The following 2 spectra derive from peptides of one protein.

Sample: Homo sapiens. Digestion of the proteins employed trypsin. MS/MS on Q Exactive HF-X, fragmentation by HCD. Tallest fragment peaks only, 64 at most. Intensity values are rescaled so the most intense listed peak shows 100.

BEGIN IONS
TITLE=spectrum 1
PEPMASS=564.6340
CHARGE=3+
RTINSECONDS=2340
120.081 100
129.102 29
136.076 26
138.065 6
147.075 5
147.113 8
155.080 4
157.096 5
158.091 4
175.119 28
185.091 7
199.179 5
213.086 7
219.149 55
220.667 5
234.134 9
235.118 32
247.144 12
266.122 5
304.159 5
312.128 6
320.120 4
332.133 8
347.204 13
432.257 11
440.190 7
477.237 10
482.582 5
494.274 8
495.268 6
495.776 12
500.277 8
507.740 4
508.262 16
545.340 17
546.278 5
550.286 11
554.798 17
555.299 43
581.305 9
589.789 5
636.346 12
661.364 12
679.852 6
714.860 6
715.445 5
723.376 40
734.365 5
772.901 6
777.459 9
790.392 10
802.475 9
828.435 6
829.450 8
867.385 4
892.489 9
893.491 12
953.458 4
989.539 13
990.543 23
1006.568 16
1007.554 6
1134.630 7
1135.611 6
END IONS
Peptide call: FVSSHQGFSGILKER - very strong, 99%
Ion assignments:
| m/z | ion |
|---|---|
| 175.119 | y(1) +R |
| 304.159 | y(2) +E |
| 432.257 | y(3) +K |
| 545.340 | y(4) +L |
| 715.445 | y(6) +GI |
| 802.475 | y(7) +S |
| 1006.568 | y(9) +GF |
| 1134.630 | y(10) +Q |
| 636.346 | y(11) 2+ +H |
| 723.376 | y(13) 2+ +SS |
| 247.144 | b(2) +FV |
| 158.091 | y(1)-NH3 |
| 989.539 | y(9)-NH3 |
| 495.268 | y(9)-NH3 2+ |
| 714.860 | y(13)-NH3 2+ |
| 219.149 | a(2) |
| 266.122 | internal-HQ |
| 312.128 | internal-SSH |
| 440.190 | internal-SSHQ |
| 120.081 | imm(F) |

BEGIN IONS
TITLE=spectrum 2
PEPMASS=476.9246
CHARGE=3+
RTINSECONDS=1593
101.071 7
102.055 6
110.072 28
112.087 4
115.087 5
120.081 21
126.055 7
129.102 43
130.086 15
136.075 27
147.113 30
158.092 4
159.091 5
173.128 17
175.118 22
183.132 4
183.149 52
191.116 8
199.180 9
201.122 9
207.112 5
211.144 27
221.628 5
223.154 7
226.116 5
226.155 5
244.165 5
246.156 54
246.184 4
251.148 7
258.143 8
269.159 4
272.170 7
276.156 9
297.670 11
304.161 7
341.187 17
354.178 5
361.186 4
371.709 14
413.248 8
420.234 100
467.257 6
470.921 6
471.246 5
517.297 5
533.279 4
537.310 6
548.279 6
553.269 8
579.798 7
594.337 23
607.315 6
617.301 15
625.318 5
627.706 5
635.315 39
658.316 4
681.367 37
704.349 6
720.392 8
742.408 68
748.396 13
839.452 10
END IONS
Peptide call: IRDYSLSGAYRK - very strong, 99%
Ion assignments:
| m/z | ion |
|---|---|
| 147.113 | y(1) +K |
| 537.310 | y(4) +AYR |
| 269.159 | y(4) 2+ |
| 594.337 | y(5) +G |
| 297.670 | y(5) 2+ |
| 681.367 | y(6) +S |
| 341.187 | y(6) 2+ |
| 548.279 | b(4) |
| 635.315 | b(5) +S |
| 748.396 | b(6) +L |
| 129.102 | y(1)-H2O |
| 130.086 | y(1)-NH3 |
| 617.301 | b(5)-H2O |
| 607.315 | a(5) |
| 470.921 | p-H2O 3+ |
| 471.246 | p-NH3 3+ |
| 258.143 | internal-LSG |
| 112.087 | imm(R-NH3) |
| 136.075 | imm(Y) |

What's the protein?
Pseudouridylate synthase 7 homolog (PUS7, Q96PZ0).

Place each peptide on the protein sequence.
FVSSHQGFSGILKER (119-133), IRDYSLSGAYRK (565-576).

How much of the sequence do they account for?
Residue count: 27 covered of 661 total (4%).